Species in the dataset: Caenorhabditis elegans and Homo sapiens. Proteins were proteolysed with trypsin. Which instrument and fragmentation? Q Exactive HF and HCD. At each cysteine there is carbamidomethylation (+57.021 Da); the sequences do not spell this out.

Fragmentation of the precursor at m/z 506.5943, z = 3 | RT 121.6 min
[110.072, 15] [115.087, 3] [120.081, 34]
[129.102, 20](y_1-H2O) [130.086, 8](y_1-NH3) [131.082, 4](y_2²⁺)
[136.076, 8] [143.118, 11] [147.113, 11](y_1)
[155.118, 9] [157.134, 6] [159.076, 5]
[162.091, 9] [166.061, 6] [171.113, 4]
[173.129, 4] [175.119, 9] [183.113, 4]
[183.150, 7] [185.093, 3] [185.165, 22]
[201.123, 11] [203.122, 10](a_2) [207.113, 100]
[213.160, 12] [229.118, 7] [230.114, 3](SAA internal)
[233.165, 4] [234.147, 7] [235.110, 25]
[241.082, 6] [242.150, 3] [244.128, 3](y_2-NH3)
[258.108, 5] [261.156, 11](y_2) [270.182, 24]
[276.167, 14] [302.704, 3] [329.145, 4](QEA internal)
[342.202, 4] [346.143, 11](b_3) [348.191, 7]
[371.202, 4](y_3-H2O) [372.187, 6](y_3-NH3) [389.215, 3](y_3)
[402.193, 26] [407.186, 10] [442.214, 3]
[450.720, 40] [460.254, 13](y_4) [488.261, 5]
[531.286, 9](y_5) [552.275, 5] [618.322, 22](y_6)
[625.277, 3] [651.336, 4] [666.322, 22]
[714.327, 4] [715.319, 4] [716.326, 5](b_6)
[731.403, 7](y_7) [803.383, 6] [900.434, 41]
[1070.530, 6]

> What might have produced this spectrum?
VMDLQEALSAAQNK
Estimated confidence: confident, 99%

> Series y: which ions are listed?
y1, y2, y3, y4, y5, y6 and y7.

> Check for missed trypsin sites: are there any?
No.